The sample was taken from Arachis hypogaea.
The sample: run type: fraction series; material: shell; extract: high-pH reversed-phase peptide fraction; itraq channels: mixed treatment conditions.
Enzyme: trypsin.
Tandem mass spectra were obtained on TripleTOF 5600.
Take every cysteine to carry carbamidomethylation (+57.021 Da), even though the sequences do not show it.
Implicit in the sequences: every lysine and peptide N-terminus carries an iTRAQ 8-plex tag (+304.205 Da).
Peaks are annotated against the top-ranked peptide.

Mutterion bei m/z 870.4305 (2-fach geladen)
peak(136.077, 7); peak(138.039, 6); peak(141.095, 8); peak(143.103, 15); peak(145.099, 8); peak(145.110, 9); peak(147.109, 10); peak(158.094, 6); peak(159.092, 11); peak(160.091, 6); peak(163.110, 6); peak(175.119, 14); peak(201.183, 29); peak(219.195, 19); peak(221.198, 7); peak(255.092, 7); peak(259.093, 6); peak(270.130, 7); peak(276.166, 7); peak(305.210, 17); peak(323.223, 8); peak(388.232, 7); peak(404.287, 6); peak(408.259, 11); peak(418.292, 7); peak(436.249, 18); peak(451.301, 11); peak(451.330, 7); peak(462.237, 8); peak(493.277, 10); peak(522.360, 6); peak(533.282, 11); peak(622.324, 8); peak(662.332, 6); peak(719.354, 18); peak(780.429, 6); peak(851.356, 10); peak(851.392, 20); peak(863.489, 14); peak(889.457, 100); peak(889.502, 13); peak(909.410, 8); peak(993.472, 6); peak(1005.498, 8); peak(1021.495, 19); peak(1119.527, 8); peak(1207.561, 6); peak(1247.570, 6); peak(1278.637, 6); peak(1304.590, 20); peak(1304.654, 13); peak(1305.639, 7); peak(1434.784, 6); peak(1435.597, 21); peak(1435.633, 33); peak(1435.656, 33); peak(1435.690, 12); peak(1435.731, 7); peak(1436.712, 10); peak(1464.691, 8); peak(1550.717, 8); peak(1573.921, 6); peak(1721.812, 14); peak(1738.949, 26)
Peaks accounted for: {"175.119": "y1 +R", "276.166": "y2 +T", "462.237": "y3 +W", "533.282": "y4 +A", "719.354": "y5 +W", "889.457": "y7 +GI", "1247.570": "y10 +END", "1304.590": "y11 +G", "436.249": "b1 +M", "493.277": "b2 +G", "622.324": "b3 +E", "851.392": "b5 +ND", "1021.495": "b7 +GI", "1207.561": "b8 +W", "1464.691": "b10 +AW", "158.094": "y1-NH3", "408.259": "a1", "159.092": "imm W", "305.210": "cleaved tag"}
Call: MGENDGIWAWTR [confident]
Formula: C70[13C]7H114N21[15N]O22S | Error: +3.5 ppm | Cleavages seen: 9 of 11 | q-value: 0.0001 | Observed mass: 1738.846 Da | Residues whose order the peaks leave open: N4-D5, G6-I7